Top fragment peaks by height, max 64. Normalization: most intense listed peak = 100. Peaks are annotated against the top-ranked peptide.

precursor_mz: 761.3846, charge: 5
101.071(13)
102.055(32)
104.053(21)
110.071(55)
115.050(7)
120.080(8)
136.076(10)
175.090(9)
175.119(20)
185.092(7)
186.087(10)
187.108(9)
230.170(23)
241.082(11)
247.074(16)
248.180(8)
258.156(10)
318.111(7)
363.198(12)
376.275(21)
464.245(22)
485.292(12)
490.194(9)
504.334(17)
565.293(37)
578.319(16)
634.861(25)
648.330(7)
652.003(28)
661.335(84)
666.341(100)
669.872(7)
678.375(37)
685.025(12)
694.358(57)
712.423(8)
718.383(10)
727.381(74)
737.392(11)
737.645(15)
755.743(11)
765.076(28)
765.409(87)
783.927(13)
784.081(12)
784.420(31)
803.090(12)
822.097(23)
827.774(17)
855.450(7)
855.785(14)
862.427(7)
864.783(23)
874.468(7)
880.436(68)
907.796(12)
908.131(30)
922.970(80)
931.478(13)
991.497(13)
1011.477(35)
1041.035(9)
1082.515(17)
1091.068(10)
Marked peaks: y6 = 666.341 | y7 = 765.409 | b16+++ = 661.335 | b15++ = 922.970 | b18+++ = 727.381 | y8 = 880.436 | b17+++ = 694.358 | immonium H = 110.071 | y5 = 565.293 | b11++ = 678.375 | y9 = 1011.477 | immonium E = 102.055 | b20+++ iso1 = 784.420 | b24+++ iso1 = 908.131 | b19+++ = 765.076 | b10++ = 634.861 | b22+++ = 822.097 | intact tag = 230.170 | b23+++ = 864.783 | y4 = 464.245 | immonium M = 104.053 | y1 = 175.119 | y10 = 1082.515 | b9++ = 578.319 | int MD = 247.074 | immonium Q = 101.071 | b16++ = 991.497 | b13++ = 783.927 | b25+++ = 931.478 | y3 = 363.198 | b24+++ = 907.796 | b21+++ = 803.090 | b20+++ = 784.081 | int GQ = 186.087 | immonium Y = 136.076 | b12-NH3++ = 718.383 | y2-H2O = 258.156 | int PNYD = 490.194 | b17++ = 1041.035 | int GG = 115.050 | int SP = 185.092 | int AMD = 318.111 | y6-H2O = 648.330 | y8-H2O = 862.427
Peptide: [TMT6plex]-TERPVNSAALSPNYDHVVLGGGQEAMDVTTTSTR [almost certain]
Mass error: +1.9 ppm | Intensity explained: 84% | Organism: Rattus norvegicus

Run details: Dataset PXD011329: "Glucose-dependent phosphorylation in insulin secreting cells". The material is from Rattus norvegicus. RIPA lysis, TCEP reduction, iodoacetamide alkylation, methanol/chloroform precipitation, trypsin/LysC digestion, TMT10plex labelling and pooling, TiO2 phosphopeptide enrichment; nano RP-LC MS/MS on an LTQ Orbitrap Elite with C18 PepMap columns. The sample: strain: INS-1E; material: cell lysate; medium: Krebs-Ringer bicarbonate HEPES buffer; extract: TiO2 phosphopeptide-enriched; multiplexed conditions: high glucose 16.7 mM and low glucose 2.5 mM at 5, 30 and 60 min. Enzyme: trypsin. The measurements were made on LTQ Orbitrap Elite.